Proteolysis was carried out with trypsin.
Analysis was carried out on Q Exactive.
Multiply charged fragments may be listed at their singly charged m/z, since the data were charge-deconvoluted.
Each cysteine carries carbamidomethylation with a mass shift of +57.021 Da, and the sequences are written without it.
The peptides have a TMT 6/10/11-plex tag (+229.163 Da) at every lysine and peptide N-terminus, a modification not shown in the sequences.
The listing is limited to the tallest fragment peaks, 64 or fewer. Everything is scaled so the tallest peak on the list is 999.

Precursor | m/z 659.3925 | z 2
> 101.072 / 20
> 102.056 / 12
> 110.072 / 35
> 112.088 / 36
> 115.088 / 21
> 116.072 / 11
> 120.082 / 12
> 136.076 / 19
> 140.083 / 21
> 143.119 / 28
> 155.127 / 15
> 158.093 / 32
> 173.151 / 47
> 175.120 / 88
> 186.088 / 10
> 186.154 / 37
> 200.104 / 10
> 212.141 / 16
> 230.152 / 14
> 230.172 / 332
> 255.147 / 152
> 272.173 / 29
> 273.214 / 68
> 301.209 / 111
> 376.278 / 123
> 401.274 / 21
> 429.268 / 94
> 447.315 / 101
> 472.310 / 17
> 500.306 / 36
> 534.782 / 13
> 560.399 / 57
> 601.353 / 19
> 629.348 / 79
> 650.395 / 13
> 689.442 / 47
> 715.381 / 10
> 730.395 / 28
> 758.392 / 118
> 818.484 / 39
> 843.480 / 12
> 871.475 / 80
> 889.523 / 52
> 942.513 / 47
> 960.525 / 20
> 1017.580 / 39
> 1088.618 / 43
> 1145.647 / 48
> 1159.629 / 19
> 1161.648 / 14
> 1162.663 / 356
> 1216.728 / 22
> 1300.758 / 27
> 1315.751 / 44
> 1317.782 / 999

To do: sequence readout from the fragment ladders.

The precursor sits at m/z 659.3925 with charge 2+, so the neutral mass is 1316.770 Da.

y series, read from the C-terminus, beginning at water plus a proton (19.018):
y1 376.278: +357.260 = K(+229.16)
y2 447.315: +71.037 = A
y3 560.399: +113.084 = L/I
y4 689.442: +129.043 = E
y5 818.484: +129.042 = E
y6 889.523: +71.039 = A
y7 1017.580: +128.057 = Q
What remains between the final y ion and the whole peptide (MH+)? 300.20 = A with the terminal +229.16

The b-ion series, read from the N-terminus, with a start of 1.007 (one proton):
b1 301.209: +300.202 = A with the terminal +229.16
b2 429.268: +128.059 = Q
b3 500.306: +71.038 = A
b4 629.348: +129.042 = E
b5 758.392: +129.044 = E
b6 871.475: +113.083 = L/I
b7 942.513: +71.038 = A
The whole peptide (MH+ - H2O) lies 357.25 above the last b ion, matching K(+229.16)

Matched peptide: AQAEEIAK. Calculated mass: 1316.771 Da. The masses do not tell L from I, so that choice is not read from the ladders.

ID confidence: 99%
Interpreted peaks:
y1 376.278
y2 447.315
y3 560.399
y4 689.442
y5 818.484
y6 889.523
y7 1017.580
b1 301.209
b2 429.268
b3 500.306
b4 629.348
b5 758.392
b6 871.475
b7 942.513
a1 273.214
a2 401.274
a3 472.310
a4 601.353
a5 730.395
a6 843.480
precursor-H2O++ 650.395
precursor 1317.782
imm. Q 101.072
imm. E 102.056
whole tag 230.172